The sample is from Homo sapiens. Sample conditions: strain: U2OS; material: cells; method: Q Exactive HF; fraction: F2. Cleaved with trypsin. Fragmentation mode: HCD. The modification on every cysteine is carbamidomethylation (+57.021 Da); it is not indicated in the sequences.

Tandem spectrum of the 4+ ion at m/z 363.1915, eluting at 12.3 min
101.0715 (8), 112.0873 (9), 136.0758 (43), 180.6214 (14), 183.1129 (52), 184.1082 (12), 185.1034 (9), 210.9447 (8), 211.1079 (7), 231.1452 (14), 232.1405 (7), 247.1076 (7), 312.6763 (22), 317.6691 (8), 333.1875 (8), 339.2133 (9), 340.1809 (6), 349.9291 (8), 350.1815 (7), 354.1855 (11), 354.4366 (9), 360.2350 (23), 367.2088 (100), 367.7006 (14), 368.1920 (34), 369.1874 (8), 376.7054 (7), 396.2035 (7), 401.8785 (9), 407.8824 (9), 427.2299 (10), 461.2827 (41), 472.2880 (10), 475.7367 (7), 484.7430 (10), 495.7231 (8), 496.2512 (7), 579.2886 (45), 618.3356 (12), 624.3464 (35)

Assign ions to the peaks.
360.2350,y3 +GRK
180.6214,y3++
461.2827,y4 +T
231.1452,y4++
624.3464,y5 +Y
312.6763,y5++
376.7054,y6++ +Q
427.2299,y7++ +T
484.7430,y8++ +D
407.8824,y10+++ +RP
367.7006,y6-H2O++
475.7367,y8-H2O++
211.1079,b2-H2O
367.2088,b3-H2O
368.1920,b3-NH3
184.1082,b3-H2O++
579.2886,b5-H2O
369.1874,RPD internal
101.0715,imm. Q
112.0873,imm. R-NH3
136.0758,imm. Y

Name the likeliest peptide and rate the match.
EVRPDTQYTGRK, almost certain

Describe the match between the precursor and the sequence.
A theoretical m/z of 363.1916 puts the error at -0.2 ppm.